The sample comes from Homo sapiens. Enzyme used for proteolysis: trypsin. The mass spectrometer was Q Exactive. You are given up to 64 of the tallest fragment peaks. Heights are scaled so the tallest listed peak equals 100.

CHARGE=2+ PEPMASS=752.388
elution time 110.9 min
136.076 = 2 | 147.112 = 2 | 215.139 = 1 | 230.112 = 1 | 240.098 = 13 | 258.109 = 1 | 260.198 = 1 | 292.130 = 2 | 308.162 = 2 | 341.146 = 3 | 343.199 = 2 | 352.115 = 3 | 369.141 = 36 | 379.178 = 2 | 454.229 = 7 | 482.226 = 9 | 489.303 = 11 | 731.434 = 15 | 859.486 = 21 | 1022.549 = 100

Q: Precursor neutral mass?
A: A neutral mass of 1502.761 Da follows from (m/z − 1.00728) × 2.

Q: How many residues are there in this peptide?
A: It has 12 residues.

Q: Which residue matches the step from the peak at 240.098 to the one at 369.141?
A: For a gap of 129.043, the match is glutamate (E), with residue mass 129.043.

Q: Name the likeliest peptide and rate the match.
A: [Gln->pyro-Glu]-QQEIYQELTQLK
Estimated probability: 99%

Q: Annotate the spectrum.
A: 136.076 (immonium Y), 147.112 (y1), 215.139 (int LT), 230.112 (int TQ), 240.098 (b2), 258.109 (int QE), 260.198 (y2), 292.130 (int YQ), 341.146 (a3), 343.199 (int LTQ), 352.115 (b3-NH3), 369.141 (b3), 454.229 (a4), 482.226 (b4), 489.303 (y4), 731.434 (y6), 859.486 (y7), 1022.549 (y8)

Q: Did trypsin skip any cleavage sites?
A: Missed sites: 0.

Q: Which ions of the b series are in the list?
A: b2, b3 and b4.

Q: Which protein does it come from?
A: CD209 antigen (CD209, Q9NNX6), residues 235 to 246.

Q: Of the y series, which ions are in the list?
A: y1, y2, y4, y6, y7 and y8.